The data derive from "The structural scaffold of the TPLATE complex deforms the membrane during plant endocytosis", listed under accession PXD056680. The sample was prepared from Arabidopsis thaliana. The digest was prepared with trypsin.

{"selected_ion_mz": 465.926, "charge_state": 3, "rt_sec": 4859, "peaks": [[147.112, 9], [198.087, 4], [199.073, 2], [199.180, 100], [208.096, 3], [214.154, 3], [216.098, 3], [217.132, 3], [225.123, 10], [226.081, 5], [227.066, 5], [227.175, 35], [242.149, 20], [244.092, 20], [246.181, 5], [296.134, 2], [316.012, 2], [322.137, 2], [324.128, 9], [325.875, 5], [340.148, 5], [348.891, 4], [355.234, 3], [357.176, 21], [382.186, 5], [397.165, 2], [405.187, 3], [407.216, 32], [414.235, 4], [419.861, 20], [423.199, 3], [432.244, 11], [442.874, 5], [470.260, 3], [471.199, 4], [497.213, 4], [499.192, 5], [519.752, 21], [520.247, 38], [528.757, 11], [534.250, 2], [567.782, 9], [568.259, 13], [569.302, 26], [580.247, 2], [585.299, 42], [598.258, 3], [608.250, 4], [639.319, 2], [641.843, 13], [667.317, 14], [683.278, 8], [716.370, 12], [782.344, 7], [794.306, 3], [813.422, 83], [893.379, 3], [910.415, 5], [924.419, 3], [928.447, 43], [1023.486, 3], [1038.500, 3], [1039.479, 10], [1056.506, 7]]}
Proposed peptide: LLLQDPFHE[Carbamidomethyl]VK, probability 0.80; LLLQDPFH[Carbamidomethyl]EVK, probability 0.10
Localization is not certain.
Peak identities for the first candidate:
a2: 199.18
y6: 813.42
y7: 928.45
y9^2: 585.30
y8-NH3^2: 520.25
b2: 227.18
y6^2: 407.22
y4: 569.30
y8-H2O^2: 519.75
internal-LQD: 357.18
internal-QD: 244.09
internal-LQ: 242.15
internal-PFHE[Carbamidomethyl]V: 667.32
y10^2: 641.84
y5: 716.37
y3: 432.24
y8^2: 528.76
y8-NH3: 1039.48
internal-HE[Carbamidomethyl]: 324.13
y1: 147.11
y8: 1056.51
y2: 246.18
internal-PFH: 382.19
internal-FHE[Carbamidomethyl]: 471.20
internal-DPFH: 497.21
y3-H2O: 414.24
y8-H2O: 1038.50
internal-LQ-CO: 214.15
internal-HE[Carbamidomethyl]V: 423.20
internal-HE[Carbamidomethyl]V-H2O: 405.19
internal-QD-CO: 216.10
internal-LLQ: 355.23
internal-LLQD: 470.26
internal-HE[Carbamidomethyl]-CO: 296.13